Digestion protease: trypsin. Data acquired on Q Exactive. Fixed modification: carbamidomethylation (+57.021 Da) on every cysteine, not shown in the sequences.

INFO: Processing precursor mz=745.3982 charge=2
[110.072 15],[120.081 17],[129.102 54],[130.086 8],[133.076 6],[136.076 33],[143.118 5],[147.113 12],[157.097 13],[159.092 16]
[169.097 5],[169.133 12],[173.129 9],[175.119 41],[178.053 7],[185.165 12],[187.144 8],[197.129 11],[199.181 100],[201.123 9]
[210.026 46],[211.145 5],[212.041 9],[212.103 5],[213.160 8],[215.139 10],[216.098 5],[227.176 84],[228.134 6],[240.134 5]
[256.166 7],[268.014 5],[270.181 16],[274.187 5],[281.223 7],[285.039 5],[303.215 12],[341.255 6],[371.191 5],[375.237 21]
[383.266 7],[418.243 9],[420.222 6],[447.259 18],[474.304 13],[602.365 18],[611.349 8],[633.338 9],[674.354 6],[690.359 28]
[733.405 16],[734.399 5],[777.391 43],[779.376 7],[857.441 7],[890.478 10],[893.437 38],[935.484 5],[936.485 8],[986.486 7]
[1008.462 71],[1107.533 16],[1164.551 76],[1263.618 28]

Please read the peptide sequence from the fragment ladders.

The precursor's neutral mass is 1488.782 Da, given m/z 745.3982 and charge 2+.

y series, C-terminal residue first, counted from water plus a proton (19.018):
y1 175.119: +156.101 = R
y2 274.187: +99.068 = V
y3 375.237: +101.050 = T
y4 474.304: +99.067 = V
y5 602.365: +128.061 = Q
y6 733.405: +131.040 = M
y7 893.437: +160.032 = C(+57.02)
y8 1008.462: +115.025 = D
y9 1107.533: +99.071 = V
y10 1164.551: +57.018 = G
y11 1263.618: +99.067 = V
Interval from the last y ion to the full peptide (MH+): 226.17 = perhaps L/I + L/I

b-ion series, N-terminus onward, starting at 1.007 (a proton):
b2 227.176: +226.169 = perhaps L/I + L/I
b? 383.266: +156.090 = a gap that fits R, or G + V (order open)

So far the sequence reads [gap 226.169]VGVDCMQVTVR, with masses in place of the unread parts.

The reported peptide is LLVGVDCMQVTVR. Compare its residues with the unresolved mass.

- LL: calculated 226.168, observed 226.169
Whole peptide: calculated 1488.779 Da, measured 1488.782.

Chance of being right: 99%
Peak assignments: int VG-CO at 129.102, int VG at 157.097, int VT-CO at 173.129, y1 at 175.119, int LV-CO at 185.165, a2 at 199.181, int VT at 201.123, int LV at 213.160, b2 at 227.176, int QV at 228.134, int VGV at 256.166, int LVG at 270.181, y2 at 274.187, int VGVD at 371.191, y3 at 375.237, b4 at 383.266, y4 at 474.304, y5 at 602.365, y6 at 733.405, y7 at 893.437, y8 at 1008.462, y9 at 1107.533, y10 at 1164.551, y11 at 1263.618